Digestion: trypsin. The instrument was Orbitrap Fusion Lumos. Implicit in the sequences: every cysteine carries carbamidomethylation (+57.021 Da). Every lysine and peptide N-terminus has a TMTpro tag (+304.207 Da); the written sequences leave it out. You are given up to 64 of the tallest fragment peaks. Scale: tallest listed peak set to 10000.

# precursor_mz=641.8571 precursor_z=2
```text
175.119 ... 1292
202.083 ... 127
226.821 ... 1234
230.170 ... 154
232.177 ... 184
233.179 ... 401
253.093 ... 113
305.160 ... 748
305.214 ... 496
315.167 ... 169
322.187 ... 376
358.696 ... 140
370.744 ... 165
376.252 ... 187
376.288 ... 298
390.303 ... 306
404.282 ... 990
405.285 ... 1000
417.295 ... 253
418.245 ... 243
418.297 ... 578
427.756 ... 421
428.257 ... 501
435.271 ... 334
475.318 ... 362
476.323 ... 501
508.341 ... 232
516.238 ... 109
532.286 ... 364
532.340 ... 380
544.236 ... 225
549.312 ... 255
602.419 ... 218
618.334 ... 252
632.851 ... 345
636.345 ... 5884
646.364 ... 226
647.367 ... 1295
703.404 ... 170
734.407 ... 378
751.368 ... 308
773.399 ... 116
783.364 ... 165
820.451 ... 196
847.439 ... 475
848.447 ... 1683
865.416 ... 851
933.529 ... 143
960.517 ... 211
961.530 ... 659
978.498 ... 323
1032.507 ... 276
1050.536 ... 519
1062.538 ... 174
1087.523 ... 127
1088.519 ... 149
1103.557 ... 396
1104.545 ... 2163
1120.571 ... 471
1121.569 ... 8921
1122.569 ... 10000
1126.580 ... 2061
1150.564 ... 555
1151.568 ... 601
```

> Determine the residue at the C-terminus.
That is arginine (R).

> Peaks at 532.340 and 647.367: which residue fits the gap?
With a residue mass of 115.027, aspartate (D) matches the gap of 115.027.

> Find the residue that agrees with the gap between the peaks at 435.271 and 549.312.
Here the gap is 114.041, a match for asparagine (N) with its residue mass of 114.043.

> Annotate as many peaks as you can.
175.119 is y1, 305.160 is y2-NH3, 305.214 is cleaved tag, 315.167 is internal SNL, 322.187 is y2, 390.303 is a1, 418.245 is y3-NH3, 418.297 is b1, 435.271 is y3, 532.286 is y4-NH3, 532.340 is b2, 549.312 is y4, 618.334 is y5-H2O, 632.851 is parent-H2O(2+), 636.345 is y5, 647.367 is b3, 751.368 is y6, 820.451 is a5, 848.447 is b5, 865.416 is y7, 933.529 is a6, 961.530 is b6

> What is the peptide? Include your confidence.
1. LNDSNLFR | 0.99